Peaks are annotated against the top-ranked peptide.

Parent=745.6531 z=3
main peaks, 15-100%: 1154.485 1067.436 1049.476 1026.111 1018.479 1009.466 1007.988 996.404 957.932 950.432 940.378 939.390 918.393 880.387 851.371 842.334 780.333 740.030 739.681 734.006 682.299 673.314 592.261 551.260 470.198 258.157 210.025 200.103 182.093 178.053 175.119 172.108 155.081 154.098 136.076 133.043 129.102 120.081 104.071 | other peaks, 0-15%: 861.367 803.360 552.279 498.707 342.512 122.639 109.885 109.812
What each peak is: imm C(cam) (133.043), imm Y (136.076), y1 (175.119), y8(2+) (470.198), y9(2+) (498.707), y5 (551.260), y6 (682.299), y7 (842.334), b7 (861.367), b8 (918.393), y8 (939.390), y9 (996.404), y10 (1067.436), y11 (1154.485)
Shortlist:
1. KEDSC[Carbamidomethyl]QLGYSAGPC[Carbamidomethyl]MGMTSR [0.90]
Chemical formula: C88H143N27O33S4
Theoretical neutral mass: 2233.9224 Da
Precursor error: +6.7 ppm
Matched intensity: 27%
Bond coverage: 10 of 19
Measured neutral mass: 2233.937 Da
Stretches of unproven order: K1-L7, G16-S19

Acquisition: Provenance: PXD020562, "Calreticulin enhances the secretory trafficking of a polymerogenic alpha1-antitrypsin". This one is from Homo sapiens. Recorded for this sample: strain: Huh7.5; material: hepatoma cells; treatment: transfected with eYFP-ATZ; extract: GFP-Trap pull-down of eYFP-ATZ. The protease here was trypsin. Fragmentation type: HCD.